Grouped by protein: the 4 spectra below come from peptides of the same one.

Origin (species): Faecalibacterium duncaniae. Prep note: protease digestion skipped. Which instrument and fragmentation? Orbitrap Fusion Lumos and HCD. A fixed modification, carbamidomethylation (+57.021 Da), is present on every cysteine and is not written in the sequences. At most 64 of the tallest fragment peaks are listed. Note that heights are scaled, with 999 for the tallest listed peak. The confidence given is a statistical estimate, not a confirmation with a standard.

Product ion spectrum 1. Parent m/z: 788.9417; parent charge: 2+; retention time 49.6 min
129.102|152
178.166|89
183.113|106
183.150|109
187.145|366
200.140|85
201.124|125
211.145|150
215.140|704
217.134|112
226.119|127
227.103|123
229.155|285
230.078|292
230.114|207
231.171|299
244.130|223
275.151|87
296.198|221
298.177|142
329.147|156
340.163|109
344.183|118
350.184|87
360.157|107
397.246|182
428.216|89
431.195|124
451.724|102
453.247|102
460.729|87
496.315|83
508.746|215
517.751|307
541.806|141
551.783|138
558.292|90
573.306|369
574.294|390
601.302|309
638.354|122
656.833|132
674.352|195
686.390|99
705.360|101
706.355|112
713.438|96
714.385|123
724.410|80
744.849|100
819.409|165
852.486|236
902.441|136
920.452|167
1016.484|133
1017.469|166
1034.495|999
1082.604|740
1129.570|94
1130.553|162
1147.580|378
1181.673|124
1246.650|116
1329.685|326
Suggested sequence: DNVKTFNTNIVTLV-[Amidated]
ID confidence: 99%
Labelled peaks:
1034.495,b9+
574.294,b10++
1147.580,b10+
1329.685,b12-H2O+
517.751,b9++
230.078,b2+
508.746,b9-H2O++
674.352,b12++
920.452,b8+
1017.469,b9-NH3+
819.409,b7+
1130.553,b10-NH3+
329.147,b3+
902.441,b8-H2O+
1016.484,b9-H2O+
1246.650,b11+
451.724,b8-H2O++
705.360,b6+
1129.570,b10-H2O+
558.292,b5+
460.729,b8++

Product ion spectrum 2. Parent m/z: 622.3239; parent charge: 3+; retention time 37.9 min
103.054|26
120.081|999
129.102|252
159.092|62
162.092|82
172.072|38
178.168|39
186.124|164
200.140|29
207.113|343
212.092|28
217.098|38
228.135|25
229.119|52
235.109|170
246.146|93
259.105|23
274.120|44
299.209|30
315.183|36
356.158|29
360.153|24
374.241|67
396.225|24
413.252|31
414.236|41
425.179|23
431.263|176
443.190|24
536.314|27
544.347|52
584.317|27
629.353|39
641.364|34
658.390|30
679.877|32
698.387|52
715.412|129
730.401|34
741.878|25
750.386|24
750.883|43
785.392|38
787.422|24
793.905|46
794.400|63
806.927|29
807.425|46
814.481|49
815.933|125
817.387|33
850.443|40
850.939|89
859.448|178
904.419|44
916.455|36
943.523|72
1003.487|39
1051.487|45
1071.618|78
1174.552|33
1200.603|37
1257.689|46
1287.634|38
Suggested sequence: FSGNTTWKEVGNIGKNL
ID confidence: 99%
Labelled peaks:
120.081,immonium F
207.113,a2+
859.448,y16++
431.263,y4+
235.109,b2+
186.124,int GK
715.412,y7+
815.933,y15++
246.146,y2+
850.939,y16-NH3++
1071.618,y10+
943.523,y9+
374.241,y3+
159.092,immonium W
698.387,y7-NH3+
229.119,y2-NH3+
544.347,y5+
814.481,y8+
1257.689,y11+
807.425,y15-NH3++
1051.487,b9+
274.120,b3-H2O+
414.236,y4-NH3+
850.443,y16-H2O++
629.353,y11++
172.072,int GN
217.098,b2-H2O+
315.183,int WK
730.401,y13++
641.364,y6-NH3+
679.877,y12++
413.252,y4-H2O+
658.390,y6+
299.209,int IGK
806.927,y15-H2O++
536.314,y10++
228.135,y2-H2O+
360.153,int SGNT
787.422,y14++
259.105,int SGN

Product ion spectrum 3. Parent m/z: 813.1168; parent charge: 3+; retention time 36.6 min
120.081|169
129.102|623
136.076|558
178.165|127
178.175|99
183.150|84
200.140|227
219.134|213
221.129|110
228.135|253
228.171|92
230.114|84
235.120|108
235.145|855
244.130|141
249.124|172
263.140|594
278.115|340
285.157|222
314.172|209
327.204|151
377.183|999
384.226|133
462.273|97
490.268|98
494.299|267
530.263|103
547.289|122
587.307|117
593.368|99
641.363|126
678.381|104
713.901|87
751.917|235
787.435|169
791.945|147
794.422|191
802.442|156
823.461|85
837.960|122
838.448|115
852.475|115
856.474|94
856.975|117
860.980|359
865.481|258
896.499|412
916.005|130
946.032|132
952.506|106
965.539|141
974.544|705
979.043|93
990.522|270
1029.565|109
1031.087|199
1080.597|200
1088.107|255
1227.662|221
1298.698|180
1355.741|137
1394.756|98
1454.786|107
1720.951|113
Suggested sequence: VYNLGVAPTKNTVKETEVKFTV
ID confidence: 99%
Labelled peaks:
377.183,b3+
235.145,a2+
974.544,y18++
263.140,b2+
136.076,immonium Y
896.499,y16++
860.980,y15++
278.115,int YN
494.299,y4+
1088.107,y20++
228.135,int NL
200.140,int NL-CO
285.157,int NLG
219.134,y2+
1080.597,y9+
1031.087,y19++
249.124,int FT
120.081,immonium F
327.204,int PTK
965.539,y18-H2O++
384.226,int NLGV
946.032,y17++
641.363,int PTKNTV
547.289,b5+
852.475,y15-NH3++
1720.951,y15+
221.129,int FT-CO
952.506,y8+
530.263,b5-NH3+
593.368,y5+
1394.756,y12+
490.268,b4+
462.273,a4+
228.171,int VK
823.461,y7+

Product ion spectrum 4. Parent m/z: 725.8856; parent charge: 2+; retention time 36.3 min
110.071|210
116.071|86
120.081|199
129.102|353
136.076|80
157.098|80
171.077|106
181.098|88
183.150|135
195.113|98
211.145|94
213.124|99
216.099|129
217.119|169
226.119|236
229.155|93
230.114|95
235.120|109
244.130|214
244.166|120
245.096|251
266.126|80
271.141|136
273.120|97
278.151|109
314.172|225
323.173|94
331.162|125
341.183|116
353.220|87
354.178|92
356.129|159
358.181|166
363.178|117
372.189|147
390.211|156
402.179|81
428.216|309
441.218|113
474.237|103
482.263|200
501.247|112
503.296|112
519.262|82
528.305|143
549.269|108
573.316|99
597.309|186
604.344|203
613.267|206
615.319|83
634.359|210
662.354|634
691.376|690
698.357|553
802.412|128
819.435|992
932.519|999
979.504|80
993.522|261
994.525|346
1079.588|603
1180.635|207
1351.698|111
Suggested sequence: VGNTFLQSTINRT
ID confidence: 99%
Labelled peaks:
932.519,y8+
819.435,y7+
691.376,y6+
1079.588,y9+
129.102,a2+
1180.635,y10+
604.344,y5+
120.081,immonium F
390.211,y3+
372.189,b4+
271.141,b3+
216.099,int NT
802.412,y7-NH3+
503.296,y4+
501.247,b5-H2O+
1351.698,y12+
273.120,int GNT
354.178,b4-H2O+
615.319,b6-NH3+
519.262,b5+
157.098,b2+

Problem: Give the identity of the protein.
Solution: Microbial anti-inflammatory molecule (FAEPRAA2165_01342, C7H4X2).

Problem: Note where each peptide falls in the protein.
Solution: DNVKTFNTNIVTLV (39-52), VGNTFLQSTINRT (52-64), FSGNTTWKEVGNIGKNL (69-85), VYNLGVAPTKNTVKETEVKFTV (114-135).

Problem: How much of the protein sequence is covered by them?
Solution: Together they cover 65 out of 135 residues (48%).